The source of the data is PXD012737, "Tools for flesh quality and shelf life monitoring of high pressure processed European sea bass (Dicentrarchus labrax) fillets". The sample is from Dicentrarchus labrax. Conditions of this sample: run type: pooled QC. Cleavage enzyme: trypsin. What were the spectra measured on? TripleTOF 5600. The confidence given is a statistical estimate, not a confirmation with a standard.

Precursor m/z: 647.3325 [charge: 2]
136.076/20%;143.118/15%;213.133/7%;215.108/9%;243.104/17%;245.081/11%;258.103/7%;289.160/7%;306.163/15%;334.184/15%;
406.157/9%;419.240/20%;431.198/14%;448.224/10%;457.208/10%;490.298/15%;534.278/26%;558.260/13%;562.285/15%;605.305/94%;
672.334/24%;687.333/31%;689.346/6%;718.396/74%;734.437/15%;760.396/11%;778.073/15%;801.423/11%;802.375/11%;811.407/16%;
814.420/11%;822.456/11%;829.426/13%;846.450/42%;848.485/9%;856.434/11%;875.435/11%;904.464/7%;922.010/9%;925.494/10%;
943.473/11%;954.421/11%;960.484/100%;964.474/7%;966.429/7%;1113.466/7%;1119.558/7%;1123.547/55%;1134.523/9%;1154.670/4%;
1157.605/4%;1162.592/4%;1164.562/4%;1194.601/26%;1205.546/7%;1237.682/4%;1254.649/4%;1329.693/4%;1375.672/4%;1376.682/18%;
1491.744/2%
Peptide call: VAYNQIADIMR (prob. 0.99)
Modified residues: none
Formula: C56H92N16O17S
Monoisotopic mass: 1292.6547 Da
Precursor mass error: -3.3 ppm
Matched intensity: 63%
Bonds covered: 10 of 10
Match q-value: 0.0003
Ions assigned: y8 (960.48) | y5 (605.31) | y6 (718.40) | y9 (1123.55) | y7 (846.45) | y10 (1194.60) | y4 (534.28) | b6-NH3 (672.33) | Y immonium (136.08) | y3 (419.24) | a2 (143.12) | y2 (306.16) | b3 (334.18) | y9++ (562.29) | b4-NH3 (431.20) | b5-H2O (558.26) | y7-NH3 (829.43) | b7 (760.40) | b8 (875.44) | y8-NH3 (943.47) | b4 (448.22) | b10 (1119.56)